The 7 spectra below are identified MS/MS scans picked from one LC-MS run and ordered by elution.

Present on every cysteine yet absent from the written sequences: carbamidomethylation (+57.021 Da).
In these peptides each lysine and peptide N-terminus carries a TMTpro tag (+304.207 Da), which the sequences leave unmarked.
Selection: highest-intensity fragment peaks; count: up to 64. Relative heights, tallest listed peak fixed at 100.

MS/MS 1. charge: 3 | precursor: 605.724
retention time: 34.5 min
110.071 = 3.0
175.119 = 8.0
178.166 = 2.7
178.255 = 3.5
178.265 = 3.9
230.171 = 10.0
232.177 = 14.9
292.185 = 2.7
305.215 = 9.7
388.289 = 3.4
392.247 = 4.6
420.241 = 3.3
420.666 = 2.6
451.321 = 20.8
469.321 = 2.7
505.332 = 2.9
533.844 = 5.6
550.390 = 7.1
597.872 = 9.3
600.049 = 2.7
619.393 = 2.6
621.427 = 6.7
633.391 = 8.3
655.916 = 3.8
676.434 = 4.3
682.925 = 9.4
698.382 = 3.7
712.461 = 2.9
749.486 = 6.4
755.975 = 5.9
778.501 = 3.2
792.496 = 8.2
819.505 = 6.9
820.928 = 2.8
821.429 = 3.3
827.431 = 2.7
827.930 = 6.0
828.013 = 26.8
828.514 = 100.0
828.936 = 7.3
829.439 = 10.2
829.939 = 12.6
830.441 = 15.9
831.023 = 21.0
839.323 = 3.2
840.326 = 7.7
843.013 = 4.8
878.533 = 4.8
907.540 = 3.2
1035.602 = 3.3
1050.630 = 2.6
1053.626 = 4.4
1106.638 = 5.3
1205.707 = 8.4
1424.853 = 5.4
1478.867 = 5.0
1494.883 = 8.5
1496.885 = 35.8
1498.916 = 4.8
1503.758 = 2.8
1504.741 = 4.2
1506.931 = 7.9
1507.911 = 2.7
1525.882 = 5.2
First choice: SLKEQAVK (confidence 0.99)
Assignments: {"intact tag": 305.22, "b1": 392.25, "y1": 451.32, "b3^2": 469.32, "b2": 505.33, "b4^2": 533.84, "y2": 550.39, "b5^2": 597.87, "precursor-17^3": 600.05, "y3": 621.43, "b6^2": 633.39, "y6^2": 655.92, "b7^2": 682.93, "y7^2": 712.46, "y4": 749.49, "y5": 878.53}

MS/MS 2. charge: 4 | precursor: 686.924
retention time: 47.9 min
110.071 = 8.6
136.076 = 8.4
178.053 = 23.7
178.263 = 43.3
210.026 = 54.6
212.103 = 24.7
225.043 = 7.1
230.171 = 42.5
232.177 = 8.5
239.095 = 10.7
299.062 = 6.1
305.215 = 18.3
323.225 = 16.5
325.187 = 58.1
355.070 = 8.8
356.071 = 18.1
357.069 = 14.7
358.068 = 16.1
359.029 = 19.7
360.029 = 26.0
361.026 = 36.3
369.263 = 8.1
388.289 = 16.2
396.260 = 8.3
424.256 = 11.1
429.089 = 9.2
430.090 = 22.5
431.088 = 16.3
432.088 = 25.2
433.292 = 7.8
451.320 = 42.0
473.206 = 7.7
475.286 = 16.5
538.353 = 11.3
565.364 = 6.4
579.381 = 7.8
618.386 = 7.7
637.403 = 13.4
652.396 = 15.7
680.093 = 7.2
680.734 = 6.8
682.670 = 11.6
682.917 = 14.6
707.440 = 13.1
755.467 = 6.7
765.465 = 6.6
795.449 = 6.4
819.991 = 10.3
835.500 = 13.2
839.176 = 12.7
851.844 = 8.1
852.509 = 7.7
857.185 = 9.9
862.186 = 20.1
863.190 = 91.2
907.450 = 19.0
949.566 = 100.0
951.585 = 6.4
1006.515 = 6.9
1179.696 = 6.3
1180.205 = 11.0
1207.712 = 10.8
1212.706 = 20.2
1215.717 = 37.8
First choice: KQQLEELKQQQK (confidence 0.90)
Assignments: {"intact tag": 305.22, "b1^2": 369.26, "b2^2": 433.29, "y1": 451.32, "y2": 579.38, "b5^2": 618.39, "b8^3": 637.40, "b9^3": 680.09, "precursor-17^4": 682.67, "precursor-17^4 iso1": 682.92, "y3": 707.44, "y7^2": 755.47, "b11^3": 765.47, "y8^2": 819.99, "y4": 835.50}

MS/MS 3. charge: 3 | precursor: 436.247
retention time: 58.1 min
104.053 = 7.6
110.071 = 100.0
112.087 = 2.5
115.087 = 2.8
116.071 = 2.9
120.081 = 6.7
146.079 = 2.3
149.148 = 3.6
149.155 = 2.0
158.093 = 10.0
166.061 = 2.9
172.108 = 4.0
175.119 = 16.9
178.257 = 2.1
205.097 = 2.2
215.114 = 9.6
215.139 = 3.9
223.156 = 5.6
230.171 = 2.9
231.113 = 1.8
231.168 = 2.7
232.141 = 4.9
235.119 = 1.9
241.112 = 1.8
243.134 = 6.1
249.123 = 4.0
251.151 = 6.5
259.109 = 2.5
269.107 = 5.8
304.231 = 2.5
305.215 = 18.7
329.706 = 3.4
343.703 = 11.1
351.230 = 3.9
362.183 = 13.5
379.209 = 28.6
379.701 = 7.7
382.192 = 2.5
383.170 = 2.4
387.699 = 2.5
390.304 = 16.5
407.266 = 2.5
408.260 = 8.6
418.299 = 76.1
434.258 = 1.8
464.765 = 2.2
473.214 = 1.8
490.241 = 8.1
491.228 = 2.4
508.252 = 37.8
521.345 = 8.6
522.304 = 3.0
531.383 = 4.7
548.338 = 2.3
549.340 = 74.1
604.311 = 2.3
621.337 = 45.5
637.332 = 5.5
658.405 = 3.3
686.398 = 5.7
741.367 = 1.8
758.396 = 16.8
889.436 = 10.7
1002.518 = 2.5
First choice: LMHLEFGR (confidence 0.99)
Assignments: {"imm(M)": 104.05, "imm(H)": 110.07, "imm(R-17)": 112.09, "imm(F)": 120.08, "y1-17": 158.09, "y1": 175.12, "int FG": 205.10, "y2-17": 215.11, "int LE-28": 215.14, "int HL-28": 223.16, "y2": 232.14, "int MH-28": 241.11, "int LE": 243.13, "int HL": 251.15, "int MH": 269.11, "intact tag": 305.22, "b3^2": 343.70, "y3-17": 362.18, "y3": 379.21, "y6^2": 379.70, "int MHL": 382.19, "a1": 390.30, "b1": 418.30, "b5^2": 464.77, "y4-18": 490.24, "y4-17": 491.23, "y4": 508.25, "a2": 521.35, "b2": 549.34, "y5-17": 604.31, "y5": 621.34, "a3": 658.41, "b3": 686.40, "y6-17": 741.37, "y6": 758.40, "y7": 889.44}

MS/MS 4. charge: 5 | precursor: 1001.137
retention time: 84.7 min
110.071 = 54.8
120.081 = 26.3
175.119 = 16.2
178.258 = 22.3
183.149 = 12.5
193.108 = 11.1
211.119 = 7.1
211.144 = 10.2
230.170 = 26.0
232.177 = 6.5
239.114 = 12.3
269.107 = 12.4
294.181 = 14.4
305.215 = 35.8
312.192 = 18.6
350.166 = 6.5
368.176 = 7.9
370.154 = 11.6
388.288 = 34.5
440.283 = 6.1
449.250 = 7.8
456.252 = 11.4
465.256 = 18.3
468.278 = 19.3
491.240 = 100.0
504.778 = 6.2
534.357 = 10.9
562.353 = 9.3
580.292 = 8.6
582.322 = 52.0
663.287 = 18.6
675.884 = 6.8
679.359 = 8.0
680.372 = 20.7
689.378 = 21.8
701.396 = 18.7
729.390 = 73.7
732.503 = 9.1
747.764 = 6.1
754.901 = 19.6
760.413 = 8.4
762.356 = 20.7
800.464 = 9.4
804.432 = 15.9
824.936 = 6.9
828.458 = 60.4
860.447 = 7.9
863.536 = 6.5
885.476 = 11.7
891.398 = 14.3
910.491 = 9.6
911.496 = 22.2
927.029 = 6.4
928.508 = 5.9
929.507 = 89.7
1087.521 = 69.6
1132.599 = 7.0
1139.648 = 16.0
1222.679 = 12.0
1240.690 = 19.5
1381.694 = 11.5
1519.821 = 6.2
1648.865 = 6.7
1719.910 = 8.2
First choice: YNFVTPLTHMVVTKPEGQEQFQVAEKPVEVGDGMQR (confidence 0.99)
Assignments: {"imm(H)": 110.07, "imm(F)": 120.08, "y1": 175.12, "int PL-28": 183.15, "int TH-28": 211.12, "int PL": 211.14, "int TH": 239.11, "int HM": 269.11, "int TPL-18": 294.18, "intact tag": 305.22, "int TPL": 312.19, "int HMV": 368.18, "int THM": 370.15, "a1": 440.28, "int PLTH": 449.25, "b1": 468.28, "y4": 491.24, "int TK": 534.36, "int EK": 562.35, "int PLTHM": 580.29, "b2": 582.32, "y6": 663.29, "int PLTHMV": 679.36, "b9-18^2": 680.37, "b9^2": 689.38, "a3": 701.40, "b3": 729.39, "b10^2": 754.90, "y11^2": 760.41, "y7": 762.36, "a4": 800.46, "b11^2": 804.43, "y12^2": 824.94, "b4": 828.46, "y8": 891.40, "b5-18": 911.50, "b5": 929.51, "y10": 1087.52, "b7": 1139.65, "b8-18": 1222.68, "b8": 1240.69, "y22^2": 1381.69, "y11": 1519.82, "y12": 1648.87, "y13": 1719.91}

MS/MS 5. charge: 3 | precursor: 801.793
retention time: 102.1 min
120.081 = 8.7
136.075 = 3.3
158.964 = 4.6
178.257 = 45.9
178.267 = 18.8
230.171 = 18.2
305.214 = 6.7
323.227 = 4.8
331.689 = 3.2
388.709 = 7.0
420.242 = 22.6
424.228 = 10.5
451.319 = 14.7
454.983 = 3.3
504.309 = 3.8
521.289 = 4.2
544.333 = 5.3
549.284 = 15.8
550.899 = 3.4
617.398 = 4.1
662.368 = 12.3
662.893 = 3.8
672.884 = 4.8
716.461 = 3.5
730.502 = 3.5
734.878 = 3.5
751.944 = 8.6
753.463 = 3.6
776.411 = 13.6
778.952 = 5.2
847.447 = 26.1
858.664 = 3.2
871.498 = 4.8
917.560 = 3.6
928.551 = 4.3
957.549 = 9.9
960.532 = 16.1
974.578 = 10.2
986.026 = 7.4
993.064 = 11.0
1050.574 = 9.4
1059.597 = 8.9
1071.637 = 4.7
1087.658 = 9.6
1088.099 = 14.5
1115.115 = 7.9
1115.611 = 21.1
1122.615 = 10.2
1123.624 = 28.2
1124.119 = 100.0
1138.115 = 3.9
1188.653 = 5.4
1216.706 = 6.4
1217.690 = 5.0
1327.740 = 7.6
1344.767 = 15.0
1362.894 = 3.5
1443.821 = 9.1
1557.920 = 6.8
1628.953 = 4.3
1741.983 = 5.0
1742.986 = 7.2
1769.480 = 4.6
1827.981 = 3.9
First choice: DEINALVQELGFYRK (confidence 0.99)
Assignments: {"imm(F)": 120.08, "imm(Y)": 136.08, "intact tag": 305.21, "b1": 420.24, "y1": 451.32, "a2": 521.29, "y6^2": 544.33, "b2": 549.28, "b3": 662.37, "y8^2": 672.88, "y3-17": 753.46, "b4": 776.41, "y10^2": 778.95, "b5": 847.45, "y12^2": 871.50, "y4": 917.56, "y5-17": 957.55, "b6": 960.53, "y5": 974.58, "b7": 1059.60, "y6": 1087.66, "y7": 1216.71, "y8-17": 1327.74, "y8": 1344.77, "y9": 1443.82, "y12": 1741.98, "y12 iso1": 1742.99}

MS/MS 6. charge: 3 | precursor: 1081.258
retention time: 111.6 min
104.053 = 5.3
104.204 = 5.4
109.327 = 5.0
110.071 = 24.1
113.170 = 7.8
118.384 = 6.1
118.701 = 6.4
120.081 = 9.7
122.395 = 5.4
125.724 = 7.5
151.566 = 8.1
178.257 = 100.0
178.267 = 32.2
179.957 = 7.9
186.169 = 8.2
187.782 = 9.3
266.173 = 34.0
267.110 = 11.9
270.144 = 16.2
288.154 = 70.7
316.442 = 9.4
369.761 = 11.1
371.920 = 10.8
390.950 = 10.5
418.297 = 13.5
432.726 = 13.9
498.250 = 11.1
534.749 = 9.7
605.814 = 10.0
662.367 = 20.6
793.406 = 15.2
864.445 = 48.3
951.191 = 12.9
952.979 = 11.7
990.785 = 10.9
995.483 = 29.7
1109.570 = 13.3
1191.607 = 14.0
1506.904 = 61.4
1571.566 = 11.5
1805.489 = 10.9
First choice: IEDMAMLTFLHEPAVLYNLKER (confidence 0.90)
Assignments: {"imm(M)": 104.05, "imm(H)": 110.07, "imm(F)": 120.08, "b1": 418.30, "b3": 662.37, "b4": 793.41, "b5": 864.45, "b6": 995.48, "b8-18": 1191.61, "y10": 1506.90}

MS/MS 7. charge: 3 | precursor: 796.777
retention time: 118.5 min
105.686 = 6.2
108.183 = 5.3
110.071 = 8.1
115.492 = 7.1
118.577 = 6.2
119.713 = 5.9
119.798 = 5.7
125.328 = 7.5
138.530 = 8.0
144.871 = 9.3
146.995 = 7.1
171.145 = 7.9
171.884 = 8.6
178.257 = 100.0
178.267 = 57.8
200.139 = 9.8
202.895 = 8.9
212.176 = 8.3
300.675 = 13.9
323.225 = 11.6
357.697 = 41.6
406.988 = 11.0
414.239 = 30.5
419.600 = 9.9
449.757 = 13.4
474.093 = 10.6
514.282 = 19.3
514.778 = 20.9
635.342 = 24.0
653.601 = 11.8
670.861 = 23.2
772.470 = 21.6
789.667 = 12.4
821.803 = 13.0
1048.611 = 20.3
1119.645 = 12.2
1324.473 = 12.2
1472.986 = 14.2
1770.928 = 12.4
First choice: ASHNLAELEAYLAALTQLR (confidence 0.90)
Assignments: {"imm(H)": 110.07, "b3^2": 300.68, "b4^2": 357.70, "b5^2": 414.24, "b6^2": 449.76, "b7^2": 514.28, "b9^2": 635.34, "b10^2": 670.86, "y7": 772.47, "y9": 1048.61, "y10": 1119.65}

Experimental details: The biological material was derived from Mus musculus. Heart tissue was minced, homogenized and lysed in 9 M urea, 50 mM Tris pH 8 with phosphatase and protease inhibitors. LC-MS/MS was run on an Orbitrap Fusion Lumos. The sample: material: heart. Digestion protease: trypsin. Peptides were fragmented with HCD and the spectra were recorded on Orbitrap Fusion Lumos.